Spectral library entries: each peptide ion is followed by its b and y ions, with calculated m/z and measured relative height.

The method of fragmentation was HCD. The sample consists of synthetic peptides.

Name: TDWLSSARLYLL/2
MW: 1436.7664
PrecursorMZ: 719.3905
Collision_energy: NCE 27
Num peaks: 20
132.102 4 y(1)+
217.082 9 b(2)+
245.186 29 y(2)+
403.161 72 b(3)+
408.249 5 y(3)+
459.227 7 b(8)++
515.769 12 b(9)++
516.245 13 b(4)+
597.301 10 b(10)++
611.353 6 y(10)++
653.843 6 b(11)++
677.434 5 y(5)+
748.472 8 y(6)+
835.504 21 y(7)+
922.536 100 y(8)+
1030.532 15 b(9)+
1035.620 42 y(9)+
1193.595 36 b(10)+
1221.699 9 y(10)+
1306.679 7 b(11)+

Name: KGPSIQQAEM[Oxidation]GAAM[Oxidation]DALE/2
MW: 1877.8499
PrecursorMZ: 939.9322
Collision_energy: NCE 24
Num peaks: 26
148.060 2 y(1)+
261.145 6 y(2)+
370.208 2 b(4)+
483.293 9 b(5)+
572.277 2 b(11)++
594.244 7 y(5)+
607.795 5 b(12)++
611.351 7 b(6)+
643.314 11 b(13)++
665.281 6 y(6)+
716.832 11 b(14)++
739.410 9 b(7)+
774.345 53 b(15)++
793.340 6 y(8)+
809.864 76 b(16)++
866.406 40 b(17)++
939.489 100 b(9)+
1069.418 2 y(10)+
1086.525 10 b(10)+
1140.455 2 y(11)+
1143.546 3 b(11)+
1214.583 14 b(12)+
1268.513 2 y(12)+
1285.620 10 b(13)+
1396.572 2 y(13)+
1432.656 3 b(14)+

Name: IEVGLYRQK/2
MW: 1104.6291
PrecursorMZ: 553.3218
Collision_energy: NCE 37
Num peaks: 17
147.113 7 y(1)+
243.134 84 b(2)+
275.171 2 y(2)+
342.202 2 b(3)+
354.214 5 y(5)++
382.724 14 y(6)++
399.224 3 b(4)+
431.272 8 y(3)+
432.259 16 y(7)++
496.780 3 y(8)++
594.336 29 y(4)+
707.420 12 y(5)+
764.441 100 y(6)+
831.472 2 b(7)+
863.510 92 y(7)+
959.531 1 b(8)+
992.552 36 y(8)+

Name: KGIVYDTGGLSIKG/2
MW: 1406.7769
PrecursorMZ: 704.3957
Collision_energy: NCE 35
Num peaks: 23
186.124 16 b(2)+
204.134 100 y(2)+
299.208 33 b(3)+
317.218 12 y(3)+
398.276 35 b(4)+
404.250 16 y(4)+
446.232 2 b(9)++
546.290 7 b(11)++
561.340 14 b(5)+
574.356 5 y(6)+
631.377 7 y(7)+
732.425 16 y(8)+
777.414 7 b(7)+
834.436 5 b(8)+
847.452 14 y(9)+
891.457 28 b(9)+
1004.541 16 b(10)+
1010.515 28 y(10)+
1091.573 30 b(11)+
1109.584 14 y(11)+
1204.657 12 b(12)+
1222.668 5 y(12)+
1279.689 9 y(13)+

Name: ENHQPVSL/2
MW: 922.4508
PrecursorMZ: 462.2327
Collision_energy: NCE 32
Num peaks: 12
110.071 12 imm H
132.102 60 y(1)+
219.134 100 y(2)+
255.109 4 b(4)++
303.635 5 b(5)++
353.169 3 b(6)++
381.152 35 b(3)+
415.255 2 y(4)+
509.210 94 b(4)+
606.263 16 b(5)+
705.331 17 b(6)+
792.363 4 b(7)+

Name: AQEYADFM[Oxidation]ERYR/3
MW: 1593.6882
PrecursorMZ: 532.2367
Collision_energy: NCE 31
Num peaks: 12
175.119 6 y(1)+
200.103 48 b(2)+
247.645 3 y(3)++
329.146 9 b(3)+
338.182 3 y(2)+
459.219 37 y(6)++
494.283 5 y(3)+
516.732 17 y(7)++
552.251 31 y(8)++
633.782 52 y(9)++
698.304 100 y(10)++
762.333 3 y(11)++

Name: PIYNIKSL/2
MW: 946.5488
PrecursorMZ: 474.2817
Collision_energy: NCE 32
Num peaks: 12
132.102 35 y(1)+
211.144 100 b(2)+
219.134 67 y(2)+
347.229 81 y(3)+
374.207 26 b(3)+
408.734 13 b(7)++
460.313 20 y(4)+
488.250 84 b(4)+
574.356 26 y(5)+
601.334 34 b(5)+
737.419 88 y(6)+
850.503 24 y(7)+

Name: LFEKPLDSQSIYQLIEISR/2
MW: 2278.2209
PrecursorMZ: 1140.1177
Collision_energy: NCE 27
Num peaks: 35
175.119 5 y(1)+
261.160 40 b(2)+
262.151 15 y(2)+
375.235 12 y(3)+
390.202 46 b(3)+
504.278 24 y(4)+
518.297 21 b(4)+
615.350 6 b(5)+
617.362 10 y(5)+
728.434 11 b(6)+
730.446 11 y(6)+
831.940 1 b(14)++
843.461 39 b(7)+
858.504 9 y(7)+
881.473 21 y(15)++
930.493 4 b(8)+
945.520 46 y(16)++
1010.042 22 y(17)++
1021.568 22 y(8)+
1058.552 7 b(9)+
1083.576 7 y(18)++
1134.652 8 y(9)+
1221.684 18 y(10)+
1258.668 8 b(11)+
1349.742 8 y(11)+
1421.731 4 b(12)+
1436.774 44 y(12)+
1549.790 2 b(13)+
1551.801 13 y(13)+
1662.874 3 b(14)+
1664.885 5 y(14)+
1761.938 100 y(15)+
1775.958 4 b(15)+
1890.033 1 y(16)+
1905.000 2 b(16)+

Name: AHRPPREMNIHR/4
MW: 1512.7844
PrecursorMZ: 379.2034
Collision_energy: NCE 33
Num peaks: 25
156.593 17 y(2)++
175.119 70 y(1)+
183.106 4 b(3)++
209.103 23 b(2)+
213.135 8 y(3)++
282.156 17 b(7)+++
312.178 94 y(2)+
325.836 4 b(8)+++
358.209 8 b(6)++
363.851 5 b(9)+++
365.204 14 b(3)+
383.870 4 y(9)+++
422.730 22 b(7)++
425.262 15 y(3)+
435.903 14 y(10)+++
481.590 43 y(11)+++
488.251 20 b(8)++
526.775 13 y(8)++
539.305 9 y(4)+
545.272 100 b(9)++
575.301 35 y(9)++
601.814 3 b(10)++
670.345 3 y(5)+
799.388 3 y(6)+
975.494 2 b(8)+

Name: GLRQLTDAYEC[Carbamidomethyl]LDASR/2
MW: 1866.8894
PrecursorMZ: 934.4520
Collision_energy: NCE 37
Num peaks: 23
171.113 19 b(2)+
175.119 39 y(1)+
262.151 5 y(2)+
327.214 32 b(3)+
333.188 100 y(3)+
448.215 5 y(4)+
455.272 4 b(4)+
561.299 5 y(5)+
568.357 4 b(5)+
669.404 7 b(6)+
721.330 21 y(6)+
784.431 81 b(7)+
850.372 11 y(7)+
855.468 17 b(8)+
1013.436 11 y(8)+
1018.532 11 b(9)+
1084.473 52 y(9)+
1147.574 17 b(10)+
1199.500 15 y(10)+
1300.547 24 y(11)+
1413.631 17 y(12)+
1535.716 21 b(13)+
1541.690 7 y(13)+

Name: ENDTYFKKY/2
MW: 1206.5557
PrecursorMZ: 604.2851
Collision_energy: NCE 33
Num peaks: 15
182.081 60 y(1)+
244.093 15 b(2)+
310.176 100 y(2)+
359.120 9 b(3)+
425.229 13 y(6)++
438.271 57 y(3)+
460.167 9 b(4)+
482.742 9 y(7)++
513.748 15 b(8)++
539.764 14 y(8)++
585.340 50 y(4)+
748.403 33 y(5)+
849.451 23 y(6)+
964.477 26 y(7)+
1026.489 9 b(8)+

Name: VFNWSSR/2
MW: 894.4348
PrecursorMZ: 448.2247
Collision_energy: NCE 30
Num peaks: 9
175.119 5 y(1)+
247.144 13 b(2)+
262.151 3 y(2)+
349.183 17 y(3)+
361.187 4 b(3)+
398.690 1 y(6)++
535.262 29 y(4)+
649.305 100 y(5)+
796.374 37 y(6)+

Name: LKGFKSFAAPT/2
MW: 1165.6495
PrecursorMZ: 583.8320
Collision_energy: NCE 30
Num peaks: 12
120.066 1 y(1)+
217.118 100 y(2)+
242.186 7 b(2)+
288.155 5 y(3)+
475.777 2 b(9)++
524.303 5 b(10)++
527.290 5 y(10)++
574.371 2 b(5)+
808.472 1 b(7)+
879.509 6 b(8)+
925.478 11 y(9)+
950.546 46 b(9)+

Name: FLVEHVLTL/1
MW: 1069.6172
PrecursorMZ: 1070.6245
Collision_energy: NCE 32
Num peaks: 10
261.160 14 b(2)+
360.228 8 b(3)+
489.271 9 b(4)+
582.361 14 y(5)+
626.330 98 b(5)+
711.404 6 y(6)+
725.398 100 b(6)+
810.472 9 y(7)+
838.482 29 b(7)+
939.530 10 b(8)+